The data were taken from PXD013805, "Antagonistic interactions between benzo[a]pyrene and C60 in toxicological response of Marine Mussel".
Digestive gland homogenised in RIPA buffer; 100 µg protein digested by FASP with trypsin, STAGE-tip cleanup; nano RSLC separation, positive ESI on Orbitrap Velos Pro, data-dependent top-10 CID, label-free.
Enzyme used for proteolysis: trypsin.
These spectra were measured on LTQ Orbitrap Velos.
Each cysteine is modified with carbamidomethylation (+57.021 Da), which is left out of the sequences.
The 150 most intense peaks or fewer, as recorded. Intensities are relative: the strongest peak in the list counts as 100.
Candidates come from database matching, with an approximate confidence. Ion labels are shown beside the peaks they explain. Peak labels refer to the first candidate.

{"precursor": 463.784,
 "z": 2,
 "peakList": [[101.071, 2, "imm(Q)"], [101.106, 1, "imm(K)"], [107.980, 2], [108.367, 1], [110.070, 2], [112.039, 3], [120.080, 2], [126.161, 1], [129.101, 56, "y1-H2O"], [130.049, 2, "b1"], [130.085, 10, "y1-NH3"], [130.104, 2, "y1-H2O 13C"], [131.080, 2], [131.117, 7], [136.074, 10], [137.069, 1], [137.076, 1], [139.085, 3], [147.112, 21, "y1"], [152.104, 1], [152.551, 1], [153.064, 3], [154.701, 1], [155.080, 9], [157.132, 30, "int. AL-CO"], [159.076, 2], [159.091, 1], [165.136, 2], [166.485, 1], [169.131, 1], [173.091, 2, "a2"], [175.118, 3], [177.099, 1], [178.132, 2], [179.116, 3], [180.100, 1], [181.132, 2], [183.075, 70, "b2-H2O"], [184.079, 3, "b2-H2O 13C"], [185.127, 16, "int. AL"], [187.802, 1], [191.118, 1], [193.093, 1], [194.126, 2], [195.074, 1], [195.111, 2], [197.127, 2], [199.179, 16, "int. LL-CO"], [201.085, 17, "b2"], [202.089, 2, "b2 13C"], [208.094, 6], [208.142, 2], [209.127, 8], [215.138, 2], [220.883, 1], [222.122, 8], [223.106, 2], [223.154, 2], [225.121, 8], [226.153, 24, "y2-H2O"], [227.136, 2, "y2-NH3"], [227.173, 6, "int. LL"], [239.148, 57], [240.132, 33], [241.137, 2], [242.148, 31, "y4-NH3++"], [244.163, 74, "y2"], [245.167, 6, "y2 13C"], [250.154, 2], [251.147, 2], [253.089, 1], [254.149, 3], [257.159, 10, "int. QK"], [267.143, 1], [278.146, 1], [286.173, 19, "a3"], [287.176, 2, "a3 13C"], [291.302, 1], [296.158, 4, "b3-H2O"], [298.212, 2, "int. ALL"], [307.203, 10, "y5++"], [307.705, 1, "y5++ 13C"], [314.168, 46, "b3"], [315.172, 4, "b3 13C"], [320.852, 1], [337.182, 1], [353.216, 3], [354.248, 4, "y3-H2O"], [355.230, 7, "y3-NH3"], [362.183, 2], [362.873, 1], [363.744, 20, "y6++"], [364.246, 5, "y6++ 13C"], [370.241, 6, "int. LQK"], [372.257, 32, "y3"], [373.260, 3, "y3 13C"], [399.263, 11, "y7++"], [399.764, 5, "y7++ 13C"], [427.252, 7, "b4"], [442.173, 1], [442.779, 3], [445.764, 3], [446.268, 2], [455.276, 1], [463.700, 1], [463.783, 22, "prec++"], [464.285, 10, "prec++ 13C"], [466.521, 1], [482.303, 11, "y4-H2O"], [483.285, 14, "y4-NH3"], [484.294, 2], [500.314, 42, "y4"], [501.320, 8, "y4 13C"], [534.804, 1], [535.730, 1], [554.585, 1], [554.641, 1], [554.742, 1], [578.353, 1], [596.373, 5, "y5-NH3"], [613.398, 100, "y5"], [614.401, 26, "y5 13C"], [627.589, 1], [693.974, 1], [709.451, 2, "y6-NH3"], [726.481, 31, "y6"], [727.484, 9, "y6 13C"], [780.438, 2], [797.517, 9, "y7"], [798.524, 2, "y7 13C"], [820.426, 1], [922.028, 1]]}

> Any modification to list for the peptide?
Yes (acetylation on the N-terminus).

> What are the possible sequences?
[+42.0106]-SALLQKPK [0.99]

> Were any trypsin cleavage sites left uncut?
None present.

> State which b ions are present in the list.
b1, b2, b3 and b4.

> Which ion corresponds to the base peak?
The ion y5 gives the peak at m/z 613.398; it corresponds to the last 5 residues (LQKPK), charge 1+.

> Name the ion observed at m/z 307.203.
The ion y5++ gives the peak at m/z 307.203; it corresponds to the last 5 residues (LQKPK), charge 2+.